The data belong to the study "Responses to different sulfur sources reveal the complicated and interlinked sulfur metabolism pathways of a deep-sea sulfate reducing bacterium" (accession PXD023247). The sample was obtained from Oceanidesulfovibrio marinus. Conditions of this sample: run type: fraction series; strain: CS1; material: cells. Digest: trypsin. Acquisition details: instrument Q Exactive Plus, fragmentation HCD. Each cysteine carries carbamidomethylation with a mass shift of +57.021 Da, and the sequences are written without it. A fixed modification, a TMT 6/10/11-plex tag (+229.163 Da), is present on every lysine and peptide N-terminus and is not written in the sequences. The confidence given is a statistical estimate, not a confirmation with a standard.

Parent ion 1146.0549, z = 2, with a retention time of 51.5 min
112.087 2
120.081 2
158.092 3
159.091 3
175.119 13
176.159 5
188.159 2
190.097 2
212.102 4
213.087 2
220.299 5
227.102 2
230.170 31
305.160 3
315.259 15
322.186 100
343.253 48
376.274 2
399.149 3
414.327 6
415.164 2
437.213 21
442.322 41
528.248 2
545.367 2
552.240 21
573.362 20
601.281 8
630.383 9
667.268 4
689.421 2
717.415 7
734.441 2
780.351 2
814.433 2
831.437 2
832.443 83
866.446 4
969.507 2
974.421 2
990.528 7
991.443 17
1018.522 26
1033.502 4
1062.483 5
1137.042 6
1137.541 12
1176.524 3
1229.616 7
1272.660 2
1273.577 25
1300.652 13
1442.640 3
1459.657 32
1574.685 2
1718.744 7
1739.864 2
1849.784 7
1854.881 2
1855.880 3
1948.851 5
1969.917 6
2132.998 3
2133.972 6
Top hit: LVMGSDWPNAPNLDDDFR
Confidence in the match: 99%
Error: +2.7 ppm
Bonds covered: 16 of 17
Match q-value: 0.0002
Assignments: 175.12 y_1, 322.19 y_2, 437.21 y_3, 552.24 y_4, 667.27 y_5, 780.35 y_6, 991.44 y_8, 1062.48 y_9, 1176.52 y_10, 1273.58 y_11, 1459.66 y_12, 1574.69 y_13, 1718.74 y_15, 1849.78 y_16, 1948.85 y_17, 343.25 b_1, 442.32 b_2, 573.36 b_3, 630.38 b_4, 717.42 b_5, 832.44 b_6, 1018.52 b_7, 1229.62 b_9, 1300.65 b_10, 1739.86 b_14, 1854.88 b_15, 1969.92 b_16, 158.09 y_1-NH3, 305.16 y_2-NH3, 974.42 y_8-NH3, 1442.64 y_12-NH3, 814.43 b_6-H2O, 315.26 a_1, 414.33 a_2, 545.37 a_3, 689.42 a_5, 990.53 a_7, 1272.66 a_10, 1137.04 precursor-H2O 2+, 1137.54 precursor-NH3 2+, 212.10 internal PN, 112.09 imm(R-NH3), 120.08 imm(F), 159.09 imm(W), 230.17 tag ion, 1855.88 b_15 isotope